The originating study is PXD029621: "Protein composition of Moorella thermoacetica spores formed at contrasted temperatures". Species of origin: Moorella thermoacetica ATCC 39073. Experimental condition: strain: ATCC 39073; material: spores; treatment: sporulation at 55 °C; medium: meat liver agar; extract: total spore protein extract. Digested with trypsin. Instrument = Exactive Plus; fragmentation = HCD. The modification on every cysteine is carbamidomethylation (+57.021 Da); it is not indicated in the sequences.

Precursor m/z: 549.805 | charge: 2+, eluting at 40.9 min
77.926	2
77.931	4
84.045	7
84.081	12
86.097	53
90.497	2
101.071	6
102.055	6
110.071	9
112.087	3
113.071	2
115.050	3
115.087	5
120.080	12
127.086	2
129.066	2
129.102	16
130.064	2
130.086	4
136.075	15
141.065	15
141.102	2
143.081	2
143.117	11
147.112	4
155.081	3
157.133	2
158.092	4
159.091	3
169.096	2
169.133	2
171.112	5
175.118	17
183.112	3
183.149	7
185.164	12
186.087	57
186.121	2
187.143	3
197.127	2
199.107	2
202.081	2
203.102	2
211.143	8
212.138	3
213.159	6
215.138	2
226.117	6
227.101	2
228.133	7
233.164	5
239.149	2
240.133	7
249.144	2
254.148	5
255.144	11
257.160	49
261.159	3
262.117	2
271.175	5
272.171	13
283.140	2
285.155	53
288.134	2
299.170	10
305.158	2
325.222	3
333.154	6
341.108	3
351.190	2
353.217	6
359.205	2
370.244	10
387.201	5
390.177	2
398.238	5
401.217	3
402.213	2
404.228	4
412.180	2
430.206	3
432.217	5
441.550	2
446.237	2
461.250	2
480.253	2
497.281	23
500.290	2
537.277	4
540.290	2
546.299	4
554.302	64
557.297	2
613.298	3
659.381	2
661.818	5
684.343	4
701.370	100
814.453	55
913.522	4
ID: GGAVIFGPQPR
Match probability: 99%
Not ruled out: none found
Mods: none; Molecular formula: C50H79N15O13; Calculated monoisotopic mass: 1097.5982 Da; Explained intensity: 71%; Cleavages seen: 8 of 10; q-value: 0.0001; Species: Moorella thermoacetica; Order taken from the database: P8-Q9
Explained peaks:
* 84.045 = imm. Q-NH3
* 86.097 = imm. L/I
* 101.071 = imm. Q
* 112.087 = imm. R-NH3
* 115.050 = b2
* 120.080 = imm. F
* 127.086 = int. GP-CO
* 129.066 = int. GA
* 143.117 = int. AV-CO
* 155.081 = int. GP
* 158.092 = a3
* 171.112 = int. AV
* 175.118 = y1
* 185.164 = int. VI-CO
* 186.087 = b3
* 213.159 = int. VI
* 226.117 = int. PQ
* 228.133 = int. GAV
* 233.164 = int. IF-CO
* 255.144 = y2-NH3
* 257.160 = a4
* 261.159 = int. IF
* 272.171 = y2
* 283.140 = int. GPQ
* 285.155 = b4
* 351.190 = y6²⁺
* 370.244 = a5
* 398.238 = b5
* 430.206 = int. FGPQ
* 480.253 = y4-NH3
* 497.281 = y4
* 537.277 = y5-NH3
* 554.302 = y5
* 684.343 = y6-NH3
* 701.370 = y6
* 814.453 = y7
* 913.522 = y8